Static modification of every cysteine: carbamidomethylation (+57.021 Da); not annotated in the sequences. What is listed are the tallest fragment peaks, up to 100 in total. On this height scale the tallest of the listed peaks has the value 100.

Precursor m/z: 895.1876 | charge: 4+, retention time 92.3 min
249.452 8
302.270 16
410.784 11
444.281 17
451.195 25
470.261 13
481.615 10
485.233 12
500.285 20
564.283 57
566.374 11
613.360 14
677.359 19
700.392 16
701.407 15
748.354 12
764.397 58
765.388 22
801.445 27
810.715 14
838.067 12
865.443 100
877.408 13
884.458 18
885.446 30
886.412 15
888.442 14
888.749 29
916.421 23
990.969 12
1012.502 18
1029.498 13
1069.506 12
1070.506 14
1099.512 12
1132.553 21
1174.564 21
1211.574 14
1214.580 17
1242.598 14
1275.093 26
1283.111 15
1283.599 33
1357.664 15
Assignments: 451.20 [y3]; 564.28 [y4]; 677.36 [y5]; 764.40 [y6]; 865.44 [y7]; 1012.50 [y8]; 1132.55 [b21^2]; 1211.57 [b23^2]; 1283.60 [b25^2]; 613.36 [y5-64]; 700.39 [y6-64]; 801.45 [y7-64]; 1174.56 [b22-17^2]; 1275.09 [b25-17^2]
Peptide candidates:
1. K(carb)LADQCTGLQGFLVFHSFGGGTGSGFTSLLM(ox)ER | 0.20
2. (carb)-KLADQCTGLQGFLVFHSFGGGTGSGFTSLLM(ox)ER | 0.15
The peaks do not settle the modification site.

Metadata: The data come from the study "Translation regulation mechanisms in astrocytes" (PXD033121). Source organism: Mus musculus. Astrocyte polyribosome-associated proteins were identified by translating ribosome affinity purification (anti-GFP pull-down) from brains of BacTRAP mice expressing eGFP-tagged ribosomal protein L10a in astrocytes (Aldh1l1 promoter). Wild-type mouse brains processed the same way serve as negative controls; five biological replicates per genotype. The proteins were cleaved with trypsin. How were the spectra acquired? On Q Exactive HF, using HCD.